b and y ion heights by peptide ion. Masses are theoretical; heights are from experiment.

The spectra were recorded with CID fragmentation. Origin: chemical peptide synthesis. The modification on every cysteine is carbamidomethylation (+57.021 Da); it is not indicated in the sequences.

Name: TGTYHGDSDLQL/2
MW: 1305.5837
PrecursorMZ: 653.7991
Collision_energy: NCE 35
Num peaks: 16
260.160 7 y2
373.245 2 y3
467.680 2 b9 2+
488.271 2 y4
524.223 13 b10 2+
560.246 3 b5
574.765 11 y10 2+
575.304 2 y5
588.252 100 b11 2+
617.268 2 b6
732.295 5 b7
747.352 1 y7
819.327 4 b8
934.354 14 b9
1047.474 38 y9
1175.496 3 b11

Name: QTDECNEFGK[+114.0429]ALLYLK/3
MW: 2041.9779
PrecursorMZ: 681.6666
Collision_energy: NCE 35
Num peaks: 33
230.114 2 b2
260.197 14 y2
325.218 2 y5 2+
345.140 1 b3
360.736 1 y6 2+
423.260 54 y3
474.183 5 b4
481.805 39 y7 2+
510.316 93 y8 2+
536.344 57 y4
583.850 93 y9 2+
634.214 2 b5
648.372 12 y10 2+
649.428 71 y5
662.267 8 b10 2+
697.786 2 b11 2+
705.393 21 y11 2+
720.465 100 y6
748.257 2 b6
754.328 2 b12 2+
785.408 43 y12 2+
810.870 3 b13 2+
849.930 9 y13 2+
877.299 6 b7
892.401 4 b14 2+
907.443 56 y14 2+
948.943 8 b15 2+
957.967 10 y15 2+
962.603 7 y7
1019.625 27 y8
1024.368 3 b8
1081.389 7 b9
1166.693 8 y9

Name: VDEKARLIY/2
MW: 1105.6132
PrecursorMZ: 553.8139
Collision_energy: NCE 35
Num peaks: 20
182.081 9 y1
215.103 11 b2
295.165 6 y2
344.145 4 b3
350.193 2 b6 2+
382.245 9 y6 2+
406.735 9 b7 2+
446.766 100 y7 2+
463.277 55 b8 2+
472.240 10 b4
504.280 27 y8 2+
543.277 3 b5
564.350 9 y4
635.388 29 y5
699.378 3 b6
763.482 12 y6
812.462 11 b7
892.525 7 y7
925.547 11 b8
1007.552 2 y8

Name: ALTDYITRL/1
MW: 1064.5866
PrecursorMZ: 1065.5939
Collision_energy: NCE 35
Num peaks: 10
389.251 2 y3
401.203 2 b4
502.335 2 y4
564.266 5 b5
665.398 100 y5
677.350 4 b6
778.398 2 b7
780.425 3 y6
881.473 3 y7
934.499 24 b8

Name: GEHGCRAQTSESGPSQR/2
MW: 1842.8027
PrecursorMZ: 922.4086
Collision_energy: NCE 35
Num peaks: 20
487.262 2 y4
544.284 3 y5
631.316 23 y6
652.321 1 y12 2+
697.283 5 b6
732.336 2 y13 2+
760.358 5 y7
768.321 2 b7
829.377 100 y15 2+
835.353 3 b16 2+
847.390 5 y8
896.379 8 b8
948.438 5 y9
1076.497 3 y10
1084.459 2 b10
1147.534 13 y11
1213.501 20 b11
1300.533 2 b12
1357.555 4 b13
1669.698 4 b16

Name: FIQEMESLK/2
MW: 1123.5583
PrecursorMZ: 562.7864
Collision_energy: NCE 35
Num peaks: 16
260.197 1 y2
261.160 22 b2
347.229 9 y3
389.218 11 b3
432.710 26 y7 2+
476.271 7 y4
489.252 4 y8 2+
518.261 5 b4
607.312 10 y5
649.301 3 b5
736.355 30 y6
778.344 5 b6
864.413 100 y7
865.376 35 b7
977.497 2 y8
978.460 3 b8

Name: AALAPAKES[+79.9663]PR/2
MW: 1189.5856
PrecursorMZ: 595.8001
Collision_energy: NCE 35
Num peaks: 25
175.119 3 y1
256.166 30 b3
272.172 92 y2
312.197 1 b7 2+
327.203 19 b4
348.657 1 y5 2+
384.176 6 y6 2+
424.255 3 b5
432.702 40 y7 2+
439.170 9 y3
468.221 29 y8 2+
495.293 10 b6
508.744 4 b10 2+
524.763 24 y9 2+
560.282 4 y10 2+
568.213 8 y4
623.388 2 b7
696.308 5 y5
752.430 5 b8
767.345 14 y6
864.398 100 y7
919.428 16 b9
935.435 8 y8
1016.481 1 b10
1048.519 2 y9